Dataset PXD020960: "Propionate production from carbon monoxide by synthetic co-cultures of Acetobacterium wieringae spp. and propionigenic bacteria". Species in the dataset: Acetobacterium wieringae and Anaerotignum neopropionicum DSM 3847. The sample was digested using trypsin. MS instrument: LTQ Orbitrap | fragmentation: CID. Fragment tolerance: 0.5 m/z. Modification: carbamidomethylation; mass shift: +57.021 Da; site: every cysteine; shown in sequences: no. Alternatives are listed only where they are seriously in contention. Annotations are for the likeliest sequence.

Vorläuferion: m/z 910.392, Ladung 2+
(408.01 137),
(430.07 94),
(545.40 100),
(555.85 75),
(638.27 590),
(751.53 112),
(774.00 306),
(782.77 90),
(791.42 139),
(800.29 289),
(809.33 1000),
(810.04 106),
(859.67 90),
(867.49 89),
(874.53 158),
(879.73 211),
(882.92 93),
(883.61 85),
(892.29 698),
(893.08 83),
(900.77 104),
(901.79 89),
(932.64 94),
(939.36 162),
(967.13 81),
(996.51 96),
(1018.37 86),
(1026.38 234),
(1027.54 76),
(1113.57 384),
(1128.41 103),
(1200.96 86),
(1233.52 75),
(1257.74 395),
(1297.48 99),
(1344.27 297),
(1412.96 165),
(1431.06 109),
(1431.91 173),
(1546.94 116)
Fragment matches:
| m/z | ion |
|---|---|
| 408.01 | y(4) |
| 638.27 | y(6) |
| 751.53 | y(7) |
| 939.36 | y(9) |
| 1026.38 | y(10) |
| 1113.57 | y(11) |
| 1257.74 | y(13) |
| 774.00 | y(16)++ |
| 809.33 | y(17)++ |
| 1297.48 | b(14) |
| 545.40 | b(6)-H2O |
| 1027.54 | y(10) isotope |
Likeliest peptide: TTAN[Deamidated]SSGSSSSTIDDSSSK, almost certain
PTMs: deamidation on N4
Chemical formula: C68H114N20O38
Calculated monoisotopic mass: 1818.7603 Da
Bond coverage: 10 of 18
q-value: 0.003
Protein's organism: Anaerotignum neopropionicum